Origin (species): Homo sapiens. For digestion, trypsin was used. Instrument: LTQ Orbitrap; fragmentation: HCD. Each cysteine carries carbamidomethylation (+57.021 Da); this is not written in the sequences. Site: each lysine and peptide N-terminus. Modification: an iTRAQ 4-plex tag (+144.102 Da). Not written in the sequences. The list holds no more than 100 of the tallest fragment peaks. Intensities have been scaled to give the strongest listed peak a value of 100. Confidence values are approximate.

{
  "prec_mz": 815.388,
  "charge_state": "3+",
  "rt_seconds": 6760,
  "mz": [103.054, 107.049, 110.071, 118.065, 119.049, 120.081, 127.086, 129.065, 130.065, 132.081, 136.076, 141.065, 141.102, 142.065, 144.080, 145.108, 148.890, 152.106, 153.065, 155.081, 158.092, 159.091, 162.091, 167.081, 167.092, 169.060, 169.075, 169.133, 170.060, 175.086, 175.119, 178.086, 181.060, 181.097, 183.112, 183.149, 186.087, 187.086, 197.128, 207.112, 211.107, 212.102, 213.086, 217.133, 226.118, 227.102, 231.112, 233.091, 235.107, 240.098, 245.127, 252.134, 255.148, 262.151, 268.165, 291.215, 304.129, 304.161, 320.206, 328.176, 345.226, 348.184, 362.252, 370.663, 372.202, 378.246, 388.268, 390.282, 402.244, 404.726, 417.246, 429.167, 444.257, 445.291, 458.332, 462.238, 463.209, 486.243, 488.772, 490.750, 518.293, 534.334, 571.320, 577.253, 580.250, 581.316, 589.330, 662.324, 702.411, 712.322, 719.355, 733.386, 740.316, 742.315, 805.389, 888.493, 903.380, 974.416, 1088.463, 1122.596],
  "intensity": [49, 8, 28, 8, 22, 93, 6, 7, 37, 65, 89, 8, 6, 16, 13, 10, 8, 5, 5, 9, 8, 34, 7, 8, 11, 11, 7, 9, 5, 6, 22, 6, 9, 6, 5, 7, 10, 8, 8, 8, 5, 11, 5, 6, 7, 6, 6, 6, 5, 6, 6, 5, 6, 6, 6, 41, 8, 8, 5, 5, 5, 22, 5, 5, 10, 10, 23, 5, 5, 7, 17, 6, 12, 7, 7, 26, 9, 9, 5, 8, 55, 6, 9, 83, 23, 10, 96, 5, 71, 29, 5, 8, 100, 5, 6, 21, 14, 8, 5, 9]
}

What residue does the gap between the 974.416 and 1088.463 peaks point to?
Observed difference: 114.047. Matching residue: asparagine (N). Residue mass: 114.043.

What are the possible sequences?
1. GTCNYYANAYSFWLATIER (99%)

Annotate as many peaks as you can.
175.119 → y1 +R
304.161 → y2 +E
417.246 → y3 +I
518.293 → y4 +T
589.330 → y5 +A
702.411 → y6 +L
888.493 → y7 +W
1122.596 → y9 +SF
463.209 → b3 +GTC
577.253 → b4 +N
740.316 → b5 +Y
903.380 → b6 +Y
974.416 → b7 +A
1088.463 → b8 +N
158.092 → y1-NH3
571.320 → y5-H2O
712.322 → a5
186.087 → AN internal
207.112 → YA-CO internal
235.107 → YA internal
120.081 → imm. F
136.076 → imm. Y
159.091 → imm. W
145.108 → intact tag

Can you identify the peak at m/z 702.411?
You are looking at y6 at m/z 702.411, which corresponds to the last 6 residues (LATIER), charge 1+.

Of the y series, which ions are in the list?
y1, y2, y3, y4, y5, y6, y7 and y9.

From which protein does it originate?
Collagen alpha-1(IV) chain (COL4A1, P02462), residues 1620 to 1638.